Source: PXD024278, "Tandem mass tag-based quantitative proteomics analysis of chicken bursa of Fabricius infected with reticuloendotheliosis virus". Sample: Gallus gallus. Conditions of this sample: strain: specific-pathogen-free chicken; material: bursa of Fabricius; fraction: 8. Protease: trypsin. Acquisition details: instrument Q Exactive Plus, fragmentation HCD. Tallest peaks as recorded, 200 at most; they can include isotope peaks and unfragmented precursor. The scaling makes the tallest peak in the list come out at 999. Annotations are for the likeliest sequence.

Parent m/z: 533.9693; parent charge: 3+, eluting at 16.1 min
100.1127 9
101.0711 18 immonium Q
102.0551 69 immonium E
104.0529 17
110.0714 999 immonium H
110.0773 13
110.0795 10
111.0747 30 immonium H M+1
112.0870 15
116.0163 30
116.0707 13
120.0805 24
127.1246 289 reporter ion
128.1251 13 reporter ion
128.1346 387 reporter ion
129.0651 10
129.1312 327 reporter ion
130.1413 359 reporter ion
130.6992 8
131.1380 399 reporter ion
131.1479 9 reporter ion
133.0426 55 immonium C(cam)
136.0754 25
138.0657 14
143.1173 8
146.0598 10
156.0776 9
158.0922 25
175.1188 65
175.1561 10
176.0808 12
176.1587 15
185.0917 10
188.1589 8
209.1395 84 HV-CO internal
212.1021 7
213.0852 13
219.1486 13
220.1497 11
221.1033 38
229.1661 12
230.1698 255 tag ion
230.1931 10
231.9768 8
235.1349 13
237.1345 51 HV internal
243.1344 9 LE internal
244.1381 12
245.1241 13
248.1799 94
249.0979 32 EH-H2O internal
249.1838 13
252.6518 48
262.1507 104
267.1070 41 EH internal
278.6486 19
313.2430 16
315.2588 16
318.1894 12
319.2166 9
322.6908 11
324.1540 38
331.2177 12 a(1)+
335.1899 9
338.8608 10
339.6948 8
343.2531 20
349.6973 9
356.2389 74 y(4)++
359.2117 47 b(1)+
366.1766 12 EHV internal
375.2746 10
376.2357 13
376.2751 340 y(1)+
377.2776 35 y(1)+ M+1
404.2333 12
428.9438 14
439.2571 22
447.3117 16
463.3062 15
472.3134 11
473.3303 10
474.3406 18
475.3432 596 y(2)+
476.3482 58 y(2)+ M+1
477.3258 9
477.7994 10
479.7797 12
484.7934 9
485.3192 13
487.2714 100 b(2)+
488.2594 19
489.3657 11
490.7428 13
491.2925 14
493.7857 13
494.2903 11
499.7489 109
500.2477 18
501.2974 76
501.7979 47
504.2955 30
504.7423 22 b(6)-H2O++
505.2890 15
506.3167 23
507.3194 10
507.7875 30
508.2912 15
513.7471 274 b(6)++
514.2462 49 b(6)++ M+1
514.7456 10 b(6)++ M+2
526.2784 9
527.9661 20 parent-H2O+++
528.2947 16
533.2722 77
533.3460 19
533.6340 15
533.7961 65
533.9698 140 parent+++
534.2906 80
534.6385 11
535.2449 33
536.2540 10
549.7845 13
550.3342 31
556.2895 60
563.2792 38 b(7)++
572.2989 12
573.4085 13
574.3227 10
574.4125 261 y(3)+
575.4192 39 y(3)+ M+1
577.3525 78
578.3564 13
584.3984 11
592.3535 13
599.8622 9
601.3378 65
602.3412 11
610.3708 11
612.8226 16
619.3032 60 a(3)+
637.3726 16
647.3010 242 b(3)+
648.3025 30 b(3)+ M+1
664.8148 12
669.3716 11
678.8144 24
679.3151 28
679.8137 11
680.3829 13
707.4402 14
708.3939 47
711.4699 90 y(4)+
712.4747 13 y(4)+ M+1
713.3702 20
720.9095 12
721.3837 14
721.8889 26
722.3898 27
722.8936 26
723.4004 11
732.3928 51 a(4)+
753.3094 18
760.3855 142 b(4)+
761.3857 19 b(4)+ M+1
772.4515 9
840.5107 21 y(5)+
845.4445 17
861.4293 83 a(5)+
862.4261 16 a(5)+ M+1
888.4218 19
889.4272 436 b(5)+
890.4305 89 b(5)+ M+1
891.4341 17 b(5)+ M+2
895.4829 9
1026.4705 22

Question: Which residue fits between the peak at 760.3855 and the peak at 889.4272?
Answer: The residue matching the gap of 129.0417 is glutamate (E), residue mass 129.0426.

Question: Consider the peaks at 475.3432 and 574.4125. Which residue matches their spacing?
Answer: The gap is 99.0693, which matches valine (V), residue mass 99.0684.

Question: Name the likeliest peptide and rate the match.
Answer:
* (+229.16)-EQC(+57.02)LEHVVK(+229.16) [99%]